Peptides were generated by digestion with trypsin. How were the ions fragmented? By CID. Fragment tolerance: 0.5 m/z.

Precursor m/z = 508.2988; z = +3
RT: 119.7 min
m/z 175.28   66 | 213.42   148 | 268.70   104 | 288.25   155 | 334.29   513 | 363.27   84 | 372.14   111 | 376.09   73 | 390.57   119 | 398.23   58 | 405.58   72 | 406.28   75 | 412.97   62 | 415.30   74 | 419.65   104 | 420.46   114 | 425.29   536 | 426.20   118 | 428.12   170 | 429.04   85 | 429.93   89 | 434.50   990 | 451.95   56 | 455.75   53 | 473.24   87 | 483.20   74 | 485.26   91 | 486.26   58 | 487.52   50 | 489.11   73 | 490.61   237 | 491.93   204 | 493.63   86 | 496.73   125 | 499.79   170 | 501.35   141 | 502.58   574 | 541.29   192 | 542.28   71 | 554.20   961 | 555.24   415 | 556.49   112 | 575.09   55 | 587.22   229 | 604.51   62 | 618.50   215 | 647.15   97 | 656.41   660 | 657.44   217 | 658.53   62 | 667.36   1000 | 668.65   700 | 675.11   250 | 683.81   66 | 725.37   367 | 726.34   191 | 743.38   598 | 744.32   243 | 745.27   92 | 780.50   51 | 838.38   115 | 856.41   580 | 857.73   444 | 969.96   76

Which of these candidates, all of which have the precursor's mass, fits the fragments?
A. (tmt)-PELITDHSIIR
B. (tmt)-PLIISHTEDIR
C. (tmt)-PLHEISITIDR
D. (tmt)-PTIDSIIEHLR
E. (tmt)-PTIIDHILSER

Candidate D. Per candidate, the matched b and y ions number 4 for A, 9 for B, 3 for C, 19 for D and 5 for E.

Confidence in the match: confident, 99%
Annotated peaks:
- y1, 175.28
- y2, 288.25
- y5²⁺, 334.29
- b5-H2O²⁺, 363.27
- b5²⁺, 372.14
- y6²⁺, 390.57
- y3, 425.29
- y3 isotope, 426.20
- b2, 428.12
- y7²⁺, 434.50
- b7²⁺, 485.26
- y8²⁺, 491.93
- parent-H2O³⁺, 502.58
- b3, 541.29
- b3 isotope, 542.28
- y4, 554.20
- y4 isotope, 555.24
- b9²⁺, 618.50
- b4, 656.41
- b4 isotope, 657.44
- y5, 667.36
- b10²⁺, 675.11
- b5, 743.38
- b5 isotope, 744.32
- y6, 780.50
- b6, 856.41